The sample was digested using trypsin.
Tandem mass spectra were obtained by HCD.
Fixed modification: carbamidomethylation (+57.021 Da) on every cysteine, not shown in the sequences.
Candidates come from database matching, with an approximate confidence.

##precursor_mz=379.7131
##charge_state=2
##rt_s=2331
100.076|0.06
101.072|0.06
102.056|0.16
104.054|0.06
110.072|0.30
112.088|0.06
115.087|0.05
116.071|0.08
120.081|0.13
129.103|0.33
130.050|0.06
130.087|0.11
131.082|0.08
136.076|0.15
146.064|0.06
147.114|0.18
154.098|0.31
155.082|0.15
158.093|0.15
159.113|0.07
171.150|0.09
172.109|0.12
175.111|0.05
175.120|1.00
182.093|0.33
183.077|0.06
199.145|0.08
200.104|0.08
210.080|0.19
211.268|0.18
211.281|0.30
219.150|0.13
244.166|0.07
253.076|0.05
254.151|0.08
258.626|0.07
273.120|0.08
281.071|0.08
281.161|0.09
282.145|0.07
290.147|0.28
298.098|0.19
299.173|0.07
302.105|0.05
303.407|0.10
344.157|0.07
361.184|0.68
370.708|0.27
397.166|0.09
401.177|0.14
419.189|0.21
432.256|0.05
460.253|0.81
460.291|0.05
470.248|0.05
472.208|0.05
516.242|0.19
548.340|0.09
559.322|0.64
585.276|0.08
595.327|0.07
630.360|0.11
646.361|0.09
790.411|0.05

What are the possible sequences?
1) QAVVADR | 0.99

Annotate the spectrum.
y(1) 175.120, y(2) 290.147, y(3) 361.184, y(4) 460.253, y(5) 559.322, y(6) 630.360, b(2) 200.104, b(3) 299.173, y(1)-NH3 158.093, y(2)-NH3 273.120, y(3)-NH3 344.157, b(2)-H2O 182.093, b(2)-NH3 183.077, b(3)-H2O 281.161, b(3)-NH3 282.145, a(1) 101.072, a(2) 172.109, prec-H2O²⁺ 370.708, VV-CO internal 171.150, VV internal 199.145, immonium R-NH3 112.088

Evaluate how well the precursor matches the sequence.
The error is +4.5 ppm, given a calculated m/z of 379.7114.

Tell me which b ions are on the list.
b2 and b3.